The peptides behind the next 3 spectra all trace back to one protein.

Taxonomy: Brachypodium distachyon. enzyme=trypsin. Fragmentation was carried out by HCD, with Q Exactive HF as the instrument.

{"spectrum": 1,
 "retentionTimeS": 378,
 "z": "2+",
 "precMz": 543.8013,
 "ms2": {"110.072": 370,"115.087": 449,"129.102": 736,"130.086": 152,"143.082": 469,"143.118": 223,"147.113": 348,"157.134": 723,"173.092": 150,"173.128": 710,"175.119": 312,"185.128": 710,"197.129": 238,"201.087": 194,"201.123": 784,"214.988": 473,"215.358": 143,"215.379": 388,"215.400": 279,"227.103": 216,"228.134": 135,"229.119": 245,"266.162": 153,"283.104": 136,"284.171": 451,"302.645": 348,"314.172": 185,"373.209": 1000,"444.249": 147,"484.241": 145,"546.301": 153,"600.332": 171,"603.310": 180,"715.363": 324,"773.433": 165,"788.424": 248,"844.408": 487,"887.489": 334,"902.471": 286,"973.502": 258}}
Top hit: IAEVQYVHK - 0.99
Marked peaks: y1 147.113 | y2 284.171 | y4 546.301 | y6 773.433 | y7 902.471 | y8 973.502 | b2 185.128 | b3 314.172 | y1-H2O 129.102 | y1-NH3 130.086 | y2-H2O 266.162 | a2 157.134 | immonium H 110.072

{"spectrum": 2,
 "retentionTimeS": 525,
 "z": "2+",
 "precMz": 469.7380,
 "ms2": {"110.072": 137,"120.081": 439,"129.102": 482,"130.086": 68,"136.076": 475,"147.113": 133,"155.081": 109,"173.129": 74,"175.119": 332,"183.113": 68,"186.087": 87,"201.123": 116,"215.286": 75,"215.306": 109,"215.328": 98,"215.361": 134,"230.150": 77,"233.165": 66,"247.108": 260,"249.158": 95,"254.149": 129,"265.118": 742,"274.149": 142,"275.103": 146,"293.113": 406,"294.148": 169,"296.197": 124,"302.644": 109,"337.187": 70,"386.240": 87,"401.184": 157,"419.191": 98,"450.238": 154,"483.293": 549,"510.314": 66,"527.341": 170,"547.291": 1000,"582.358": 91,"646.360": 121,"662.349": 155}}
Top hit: EYVPGVM[+15.9949]K - 0.99
Marked peaks: y1 147.113 | y2 294.148 | y4 450.238 | y5 547.291 | y5(2+) 274.149 | y6 646.360 | b2 293.113 | y1-H2O 129.102 | y1-NH3 130.086 | y2-CH4SO 230.150 | y4-CH4SO 386.240 | y5-CH4SO 483.293 | y6-CH4SO 582.358 | b2-H2O 275.103 | a2 265.118 | int. PG 155.081 | int. VPG 254.149 | int. PGVM[+15.9949] 401.184 | immonium Y 136.076

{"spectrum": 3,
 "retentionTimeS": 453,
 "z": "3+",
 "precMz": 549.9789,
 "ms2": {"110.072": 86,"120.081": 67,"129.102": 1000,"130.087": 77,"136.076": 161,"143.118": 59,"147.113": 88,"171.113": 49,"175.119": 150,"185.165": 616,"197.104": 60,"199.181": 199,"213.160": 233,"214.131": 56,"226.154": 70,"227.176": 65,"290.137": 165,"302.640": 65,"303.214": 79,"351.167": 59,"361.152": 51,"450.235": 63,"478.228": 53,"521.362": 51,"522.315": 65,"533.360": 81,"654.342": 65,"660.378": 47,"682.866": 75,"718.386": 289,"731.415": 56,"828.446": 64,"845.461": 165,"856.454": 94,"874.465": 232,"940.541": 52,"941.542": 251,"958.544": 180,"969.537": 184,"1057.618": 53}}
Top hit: LVAGSYVLNANKDRK - 0.99
Marked peaks: y1 147.113 | y2 303.214 | y5 660.378 | y6 731.415 | y7 845.461 | y8 958.544 | y9 1057.618 | y12(2+) 682.866 | y13(2+) 718.386 | b2 213.160 | y1-H2O 129.102 | y1-NH3 130.087 | y8-H2O 940.541 | a2 185.165 | int. VA-CO 143.118 | int. VA 171.113 | immonium Y 136.076

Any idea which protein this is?
Elongation factor G, chloroplastic (LOC100820968, A0A0Q3E7E5).

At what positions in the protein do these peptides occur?
LVAGSYVLNANKDRK (407-421), IAEVQYVHK (561-569), EYVPGVMK (608-615).

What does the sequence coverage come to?
Coverage 4% (32/768 residues).